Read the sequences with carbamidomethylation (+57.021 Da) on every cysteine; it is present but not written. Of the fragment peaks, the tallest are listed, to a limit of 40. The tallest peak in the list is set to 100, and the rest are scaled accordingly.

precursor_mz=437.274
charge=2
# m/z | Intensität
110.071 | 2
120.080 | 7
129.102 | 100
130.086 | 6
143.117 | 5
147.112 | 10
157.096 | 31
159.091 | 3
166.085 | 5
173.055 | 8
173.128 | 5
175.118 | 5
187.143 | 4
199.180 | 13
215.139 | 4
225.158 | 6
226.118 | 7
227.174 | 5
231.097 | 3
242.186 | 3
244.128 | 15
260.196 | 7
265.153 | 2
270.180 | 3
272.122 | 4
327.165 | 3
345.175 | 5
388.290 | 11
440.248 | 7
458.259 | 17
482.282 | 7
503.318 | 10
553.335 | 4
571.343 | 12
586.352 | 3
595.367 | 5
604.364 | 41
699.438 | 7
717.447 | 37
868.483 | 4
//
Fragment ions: 147.112 y1+ +K; 260.196 y2+ +L; 388.290 y3+ +K; 503.318 y4+ +D; 604.364 y5+ +T; 717.447 y6+ +L; 157.096 b1+ +(carb)-I; 270.180 b2+ +L; 130.086 y1-NH3+; 586.352 y5-H2O+; 699.438 y6-H2O+; 129.102 a1+; 242.186 a2+; 187.143 LT-CO internal; 215.139 LT internal; 244.128 DK internal; 327.165 TDK-H2O internal; 345.175 TDK internal; 458.259 LTDK internal
Suggested sequence: (carb)-ILTDKLK (prob. 0.85); alternatively another sequence or form (prob. 0.15)
Modified residues: carbamylation on the N-terminus
Molecular formula: C39H72N10O12
Share of listed intensity explained: 73%
Cleavages seen: 6 of 6
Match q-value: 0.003
Protein: Tropomyosin alpha-3 chain (TPM3, P06753)

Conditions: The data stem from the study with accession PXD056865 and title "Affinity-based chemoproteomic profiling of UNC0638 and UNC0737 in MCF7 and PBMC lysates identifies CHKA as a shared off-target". Sampled organism(s): Homo sapiens. Experimental condition: strain: peripheral blood mononuclear cells; material: whole cell lysate; extract: affinity pull-down on immobilised UNC0965 (biotinylated UNC0638). The enzyme used for digestion was trypsin. The spectra were recorded on Q Exactive. Fragment m/z values are singly charged equivalents where a charge could be assigned, and as recorded otherwise.